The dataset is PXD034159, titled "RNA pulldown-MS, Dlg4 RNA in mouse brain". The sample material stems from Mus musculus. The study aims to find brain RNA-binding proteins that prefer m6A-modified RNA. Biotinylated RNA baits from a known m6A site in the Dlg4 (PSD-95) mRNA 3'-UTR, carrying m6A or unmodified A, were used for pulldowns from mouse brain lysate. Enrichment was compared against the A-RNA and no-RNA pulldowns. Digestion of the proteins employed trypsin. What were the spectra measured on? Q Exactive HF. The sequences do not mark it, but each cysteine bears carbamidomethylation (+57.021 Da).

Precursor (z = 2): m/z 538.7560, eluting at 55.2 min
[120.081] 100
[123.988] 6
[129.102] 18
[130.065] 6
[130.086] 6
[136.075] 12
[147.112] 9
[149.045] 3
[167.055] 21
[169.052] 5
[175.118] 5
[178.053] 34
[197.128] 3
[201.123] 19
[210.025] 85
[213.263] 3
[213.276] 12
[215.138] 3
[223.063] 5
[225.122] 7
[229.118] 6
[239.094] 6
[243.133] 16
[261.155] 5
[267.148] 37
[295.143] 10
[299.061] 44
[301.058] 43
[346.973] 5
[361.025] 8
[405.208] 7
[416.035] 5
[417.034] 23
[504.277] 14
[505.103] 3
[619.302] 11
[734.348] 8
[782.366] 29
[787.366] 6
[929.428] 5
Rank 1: FYFDVGSNK
Probability: 0.55
Runners-up: FFYDVGSNK (confidence 0.40)
The order of two neighbouring residues is in doubt.
Assigned peaks for the leading candidate:
147.112: y1
261.155: y2
405.208: y4
504.277: y5
619.302: y6
929.428: y8
129.102: y1-H2O
130.086: y1-NH3
120.081: immonium F
136.075: immonium Y